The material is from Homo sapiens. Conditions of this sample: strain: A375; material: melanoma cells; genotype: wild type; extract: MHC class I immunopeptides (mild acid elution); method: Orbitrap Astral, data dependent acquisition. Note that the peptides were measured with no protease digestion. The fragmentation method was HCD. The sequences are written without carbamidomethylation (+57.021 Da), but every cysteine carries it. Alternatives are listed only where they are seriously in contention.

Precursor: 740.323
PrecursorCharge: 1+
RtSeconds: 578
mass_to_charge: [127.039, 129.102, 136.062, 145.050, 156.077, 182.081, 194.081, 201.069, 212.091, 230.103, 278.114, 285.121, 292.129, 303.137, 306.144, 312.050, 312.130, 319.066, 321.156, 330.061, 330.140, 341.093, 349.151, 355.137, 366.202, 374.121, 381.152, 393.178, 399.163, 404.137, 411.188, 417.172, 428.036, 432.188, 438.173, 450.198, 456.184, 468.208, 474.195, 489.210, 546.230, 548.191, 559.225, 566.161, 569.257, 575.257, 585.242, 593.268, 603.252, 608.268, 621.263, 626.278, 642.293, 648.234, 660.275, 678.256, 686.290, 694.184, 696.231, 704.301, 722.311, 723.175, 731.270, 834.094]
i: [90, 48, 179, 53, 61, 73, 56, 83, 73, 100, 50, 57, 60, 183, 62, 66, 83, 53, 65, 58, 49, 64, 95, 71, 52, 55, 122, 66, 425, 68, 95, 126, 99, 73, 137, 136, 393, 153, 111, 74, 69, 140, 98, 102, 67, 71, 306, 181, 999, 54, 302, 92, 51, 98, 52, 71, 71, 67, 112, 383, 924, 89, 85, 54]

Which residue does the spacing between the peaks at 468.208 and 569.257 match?
The distance between the peaks is 101.049, which fits the residue mass of threonine (T), 101.048.

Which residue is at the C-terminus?
T, threonine.

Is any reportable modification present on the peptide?
No, nothing to report.

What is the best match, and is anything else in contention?
GGGTGSGFT
Est. probability: 99%

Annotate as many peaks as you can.
603.252: b8-18
722.311: precursor-18
399.163: b6-18
456.184: b7-18
621.263: b8
593.268: a8
468.208: y5
450.198: y5-18
417.172: b6
474.195: b7
411.188: y4
349.151: GSGF internal
626.278: y7
312.130: b5-18
569.257: y6
393.178: y4-18
306.144: y3-18
292.129: SGF internal
608.268: y7-18
330.140: b5

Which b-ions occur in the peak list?
b5, b6, b7 and b8.

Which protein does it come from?
Tubulin alpha chain-like 3 (TUBAL3, A6NHL2), residues 149 to 157 (shared; other genes: 5).

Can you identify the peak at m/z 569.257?
The ion at m/z 569.257 is y6, corresponding to the last 6 residues (TGSGFT), charge 1+.